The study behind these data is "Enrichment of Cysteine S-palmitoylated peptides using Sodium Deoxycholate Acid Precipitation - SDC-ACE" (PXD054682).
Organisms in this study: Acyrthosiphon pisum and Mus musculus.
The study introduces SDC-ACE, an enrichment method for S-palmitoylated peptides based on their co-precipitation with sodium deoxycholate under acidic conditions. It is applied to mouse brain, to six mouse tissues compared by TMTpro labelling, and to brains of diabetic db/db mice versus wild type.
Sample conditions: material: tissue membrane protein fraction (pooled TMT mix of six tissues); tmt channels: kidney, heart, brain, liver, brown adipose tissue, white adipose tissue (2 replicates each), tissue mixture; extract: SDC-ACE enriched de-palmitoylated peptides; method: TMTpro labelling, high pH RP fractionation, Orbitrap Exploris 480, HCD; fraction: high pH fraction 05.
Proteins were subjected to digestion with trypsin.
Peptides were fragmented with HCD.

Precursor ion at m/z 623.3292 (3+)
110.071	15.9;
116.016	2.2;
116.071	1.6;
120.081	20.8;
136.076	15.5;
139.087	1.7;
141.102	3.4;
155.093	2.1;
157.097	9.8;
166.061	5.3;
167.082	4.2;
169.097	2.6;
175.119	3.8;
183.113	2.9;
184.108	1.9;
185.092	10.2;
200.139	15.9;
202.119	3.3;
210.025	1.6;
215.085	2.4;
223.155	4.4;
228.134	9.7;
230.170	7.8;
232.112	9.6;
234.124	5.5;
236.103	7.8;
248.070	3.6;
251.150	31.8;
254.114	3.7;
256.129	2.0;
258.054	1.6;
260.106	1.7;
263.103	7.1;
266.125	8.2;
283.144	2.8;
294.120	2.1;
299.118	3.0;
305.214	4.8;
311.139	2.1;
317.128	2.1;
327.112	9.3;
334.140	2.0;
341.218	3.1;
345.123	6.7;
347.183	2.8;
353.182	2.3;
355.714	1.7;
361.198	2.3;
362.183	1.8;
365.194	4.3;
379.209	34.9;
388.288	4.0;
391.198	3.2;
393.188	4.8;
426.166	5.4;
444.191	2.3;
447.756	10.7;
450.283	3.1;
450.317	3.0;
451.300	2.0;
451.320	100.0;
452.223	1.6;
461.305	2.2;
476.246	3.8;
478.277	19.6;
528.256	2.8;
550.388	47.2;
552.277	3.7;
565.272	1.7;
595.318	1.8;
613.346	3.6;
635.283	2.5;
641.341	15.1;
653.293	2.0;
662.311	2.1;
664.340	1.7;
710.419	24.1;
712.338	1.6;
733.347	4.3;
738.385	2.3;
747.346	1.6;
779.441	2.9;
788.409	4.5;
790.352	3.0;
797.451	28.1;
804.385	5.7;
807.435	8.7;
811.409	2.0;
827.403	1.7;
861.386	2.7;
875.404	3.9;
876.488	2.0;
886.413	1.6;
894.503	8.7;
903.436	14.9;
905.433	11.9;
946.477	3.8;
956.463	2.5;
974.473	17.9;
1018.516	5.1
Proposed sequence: LHQVYFDAPSC[Carbamidomethyl]VK[TMTpro]
Estimated confidence: confident
Close rivals: none close
Chemical formula: C79[13C]7H131N19[15N]2O23S | Monoisotopic mass: 1866.9623 Da | Error: +1.9 ppm | Matched intensity: 78% | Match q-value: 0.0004 | From protein: Synaptophysin (Syp, Q62277) | Taxon: Mus musculus | Order not shown by the fragments: L1-H2
Peak assignments:
y1 451.320
y2 550.388
b3 379.209
b2 251.150
y4 797.451
y3 710.419
imm F 120.081
b4 478.277
b8 974.473
int. QV-CO 200.139
imm H 110.071
imm Y 136.076
b5 641.341
b7 903.436
y5^2 447.756
int. PS 185.092
int. PS-CO 157.097
int. QV 228.134
int. C[Carbamidomethyl]V-CO 232.112
int. PSC[Carbamidomethyl]-H2O 327.112
y5 894.503
int. HQ 266.125
int. FD 263.103
int. PSC[Carbamidomethyl] 345.123
int. YFD 426.166
whole tag 305.214
b6 788.409
a2 223.155
int. HQV 365.194
int. PS-H2O 167.082
a8 946.477
a5 613.346
int. SC[Carbamidomethyl] 248.070
int. AP-CO 141.102
int. QVY 391.198
a4 450.283
y4-H2O 779.441
int. YF-CO 283.144
int. HQVY 528.256
int. AP 169.097
b8-H2O 956.463
b3-H2O 361.198
int. PSC[Carbamidomethyl]V 444.191
int. YF 311.139
int. APS 256.129
y5-H2O 876.488
int. FDA 334.140
b3-NH3 362.183
y3^2 355.714
int. C[Carbamidomethyl]V 260.106
b7^2 452.223
b7-NH3 886.413